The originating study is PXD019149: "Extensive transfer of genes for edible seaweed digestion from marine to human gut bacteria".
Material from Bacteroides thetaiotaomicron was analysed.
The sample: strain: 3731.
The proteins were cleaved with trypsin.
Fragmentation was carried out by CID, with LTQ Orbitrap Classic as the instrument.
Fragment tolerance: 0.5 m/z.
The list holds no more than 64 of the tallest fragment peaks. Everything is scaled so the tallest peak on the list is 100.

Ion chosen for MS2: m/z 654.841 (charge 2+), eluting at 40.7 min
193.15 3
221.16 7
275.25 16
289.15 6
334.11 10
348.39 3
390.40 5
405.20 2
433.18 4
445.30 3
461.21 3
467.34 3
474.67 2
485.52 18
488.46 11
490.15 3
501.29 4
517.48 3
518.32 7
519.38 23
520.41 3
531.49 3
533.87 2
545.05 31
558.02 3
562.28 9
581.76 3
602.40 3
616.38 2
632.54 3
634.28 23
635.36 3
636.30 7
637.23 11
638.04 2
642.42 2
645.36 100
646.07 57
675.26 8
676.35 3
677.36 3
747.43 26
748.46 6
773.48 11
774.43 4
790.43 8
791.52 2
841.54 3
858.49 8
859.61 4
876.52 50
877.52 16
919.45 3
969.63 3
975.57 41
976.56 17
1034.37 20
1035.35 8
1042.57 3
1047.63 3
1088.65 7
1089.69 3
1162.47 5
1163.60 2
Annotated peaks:
275.25 y_2 +KK
390.40 y_3 +D
519.38 y_4 +E
634.28 y_5 +D
747.43 y_6 +I
876.52 y_7 +E
975.57 y_8 +V
488.46 y_8(2+)
1088.65 y_9 +I
545.05 y_9(2+)
221.16 b_2 +GY
334.11 b_3 +I
433.18 b_4 +V
562.28 b_5 +E
675.26 b_6 +I
790.43 b_7 +D
919.45 b_8 +E
1034.37 b_9 +D
1162.47 b_10 +K
501.29 y_4-H2O
616.38 y_5-H2O
858.49 y_7-H2O
193.15 a_2
405.20 a_4
645.36 precursor-H2O(2+)
520.41 y_4 13C
635.36 y_5 13C
676.35 b_6 13C
748.46 y_6 13C
791.52 b_7 13C
859.61 y_7-H2O 13C
877.52 y_7 13C
976.56 y_8 13C
1035.35 b_9 13C
1089.69 y_9 13C
1163.60 b_10 13C
Sequence: GYIVEIDEDKK, highly likely
Modified residues: none
Elemental formula: C58H93N13O21
Theoretical neutral mass: 1307.6609 Da